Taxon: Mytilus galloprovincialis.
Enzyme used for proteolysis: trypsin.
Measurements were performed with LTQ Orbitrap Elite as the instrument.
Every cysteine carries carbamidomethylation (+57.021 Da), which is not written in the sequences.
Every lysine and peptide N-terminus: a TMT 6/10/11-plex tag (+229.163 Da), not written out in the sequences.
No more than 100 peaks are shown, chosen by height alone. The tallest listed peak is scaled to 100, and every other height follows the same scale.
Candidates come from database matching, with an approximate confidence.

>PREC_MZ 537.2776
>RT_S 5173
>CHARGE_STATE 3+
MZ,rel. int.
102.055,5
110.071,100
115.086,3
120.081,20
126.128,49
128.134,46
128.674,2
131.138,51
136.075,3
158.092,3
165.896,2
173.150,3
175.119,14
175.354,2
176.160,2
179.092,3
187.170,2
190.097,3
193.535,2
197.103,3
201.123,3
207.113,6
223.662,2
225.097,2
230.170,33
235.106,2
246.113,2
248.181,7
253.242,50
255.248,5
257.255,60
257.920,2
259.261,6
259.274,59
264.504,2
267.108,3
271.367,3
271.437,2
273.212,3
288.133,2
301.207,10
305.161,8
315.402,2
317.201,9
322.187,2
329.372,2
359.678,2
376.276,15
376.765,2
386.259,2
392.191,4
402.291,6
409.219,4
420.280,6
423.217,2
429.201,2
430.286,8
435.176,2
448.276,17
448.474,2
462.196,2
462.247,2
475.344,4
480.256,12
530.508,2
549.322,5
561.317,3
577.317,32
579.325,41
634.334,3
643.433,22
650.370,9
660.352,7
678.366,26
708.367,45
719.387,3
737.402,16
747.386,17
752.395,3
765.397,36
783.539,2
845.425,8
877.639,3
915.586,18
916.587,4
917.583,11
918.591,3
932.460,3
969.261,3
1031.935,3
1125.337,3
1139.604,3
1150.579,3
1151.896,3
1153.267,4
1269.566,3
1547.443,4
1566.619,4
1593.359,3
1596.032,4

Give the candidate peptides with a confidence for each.
1. AFETSHEVASFR	confident

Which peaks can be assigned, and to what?
102.06: imm. E, 110.07: imm. H, 120.08: imm. F, 126.13: reporter, 128.13: reporter, 131.14: reporter, 158.09: y1-NH3, 175.12: y1, 197.10: internal SH-CO, 207.11: internal SF-CO, 225.10: internal SH, 230.17: intact tag, 235.11: internal SF, 267.11: internal HE, 273.21: a1, 301.21: b1, 305.16: y2-NH3, 322.19: y2, 392.19: y3-NH3, 409.22: y3, 420.28: a2, 423.22: y7(2+), 448.28: b2, 462.25: y4-H2O, 480.26: y4, 549.32: a3, 561.32: y5-H2O, 577.32: b3, 579.33: y5, 650.37: a4, 660.35: b4-H2O, 678.37: b4, 708.37: y6, 737.40: a5, 747.39: b5-H2O, 765.40: b5, 845.43: y7, 932.46: y8